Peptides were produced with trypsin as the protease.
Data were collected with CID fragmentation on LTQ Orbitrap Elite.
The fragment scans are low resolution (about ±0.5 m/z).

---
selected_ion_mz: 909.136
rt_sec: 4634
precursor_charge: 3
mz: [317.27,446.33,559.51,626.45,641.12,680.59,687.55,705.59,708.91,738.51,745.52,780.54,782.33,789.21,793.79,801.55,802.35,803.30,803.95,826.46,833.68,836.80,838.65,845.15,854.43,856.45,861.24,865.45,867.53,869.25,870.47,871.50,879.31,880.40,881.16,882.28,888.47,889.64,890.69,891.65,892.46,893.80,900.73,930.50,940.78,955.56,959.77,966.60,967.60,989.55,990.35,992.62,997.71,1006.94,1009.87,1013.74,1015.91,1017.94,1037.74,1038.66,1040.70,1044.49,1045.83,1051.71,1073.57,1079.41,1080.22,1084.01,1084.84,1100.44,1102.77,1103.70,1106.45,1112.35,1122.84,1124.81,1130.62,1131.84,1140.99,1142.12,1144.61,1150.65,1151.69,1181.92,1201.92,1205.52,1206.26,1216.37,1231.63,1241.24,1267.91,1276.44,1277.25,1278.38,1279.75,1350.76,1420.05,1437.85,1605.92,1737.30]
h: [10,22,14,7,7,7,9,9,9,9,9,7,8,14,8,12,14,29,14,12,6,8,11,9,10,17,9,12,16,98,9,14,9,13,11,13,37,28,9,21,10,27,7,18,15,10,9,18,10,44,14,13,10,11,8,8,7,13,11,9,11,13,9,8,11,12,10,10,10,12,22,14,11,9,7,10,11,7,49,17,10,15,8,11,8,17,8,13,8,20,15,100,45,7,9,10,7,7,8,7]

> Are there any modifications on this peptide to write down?
No modification to report.

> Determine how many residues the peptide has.
25 residues.

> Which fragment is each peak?
y3 317.27, y4 446.33, y5 559.51, y6 687.55, y7 801.55, y8 888.47, y9 989.55, y10 1102.77, y15++ 845.15, y16++ 880.40, y22++ 1181.92, b8 867.53, b9 966.60, b10 1037.74, b11 1150.65, b12 1279.75, b13 1350.76, b14 1437.85, b16++ 869.25, b21++ 1140.99, b22++ 1205.52, b24++ 1276.44, b15-H2O 1605.92, b23-H2O++ 1231.63, y8-NH3 or y16-H2O++ 871.50, b9 iso1 967.60, y9 iso1 990.35, y10 iso1 1103.70, b11 iso1 1151.69

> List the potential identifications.
1) VTYGEFGLVALEASWITSNQIEAAR (99%)

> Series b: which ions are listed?
b8, b9, b10, b11, b12, b13, b14, b16, b21, b22 and b24.